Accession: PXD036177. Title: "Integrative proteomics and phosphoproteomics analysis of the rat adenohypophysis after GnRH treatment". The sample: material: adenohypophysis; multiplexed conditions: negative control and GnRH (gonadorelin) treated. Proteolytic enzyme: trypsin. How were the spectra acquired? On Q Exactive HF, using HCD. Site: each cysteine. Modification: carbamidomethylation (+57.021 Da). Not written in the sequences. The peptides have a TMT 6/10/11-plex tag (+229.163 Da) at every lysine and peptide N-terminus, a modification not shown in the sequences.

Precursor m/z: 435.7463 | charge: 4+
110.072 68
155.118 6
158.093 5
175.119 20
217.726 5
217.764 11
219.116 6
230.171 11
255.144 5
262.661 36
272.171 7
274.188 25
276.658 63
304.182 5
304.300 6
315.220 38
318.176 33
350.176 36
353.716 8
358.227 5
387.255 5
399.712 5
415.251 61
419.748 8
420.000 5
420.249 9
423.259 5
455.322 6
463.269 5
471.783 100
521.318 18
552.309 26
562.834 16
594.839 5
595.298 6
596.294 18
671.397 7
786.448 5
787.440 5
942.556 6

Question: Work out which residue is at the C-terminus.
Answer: R = arginine.

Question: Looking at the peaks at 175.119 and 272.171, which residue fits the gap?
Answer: That is a gap of 97.052, so it matches proline (P) (residue mass 97.053).

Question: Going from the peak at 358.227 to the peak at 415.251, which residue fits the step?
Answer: Observed 57.024, residue mass 57.021, matched to glycine (G).

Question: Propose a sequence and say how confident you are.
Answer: GAGHM(ox)VPTDKPR - very strong

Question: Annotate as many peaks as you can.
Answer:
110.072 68 Imm-H
155.118 6 ?
158.093 5 y1-NH3
175.119 20 y1
217.726 5 ?
217.764 11 ?
219.116 6 ?
230.171 11 tag ion
255.144 5 y2-NH3
262.661 36 ?
272.171 7 y2
274.188 25 ?
276.658 63 b4++
304.182 5 ?
304.300 6 ?
315.220 38 y3++
318.176 33 ?
350.176 36 b5++
353.716 8 ?
358.227 5 b2
387.255 5 a3
399.712 5 b6++
415.251 61 b3
419.748 8 precursor-CH4SO++++
420.000 5 precursor-CH4SO++++ iso1
420.249 9 precursor-CH4SO++++ iso2
423.259 5 y5++
455.322 6 internal KP
463.269 5 y6-NH3++
471.783 100 y6++
521.318 18 y7++
552.309 26 b4
562.834 16 y8-CH4SO++
594.839 5 y8++
595.298 6 ?
596.294 18 ?
671.397 7 internal PTDK
786.448 5 ?
787.440 5 ?
942.556 6 y6

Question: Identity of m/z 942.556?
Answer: That peak, m/z 942.556, is y6: the last 6 residues (PTDKPR), charge 1+.

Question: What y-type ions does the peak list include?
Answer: y1, y2, y3, y5, y6, y7 and y8.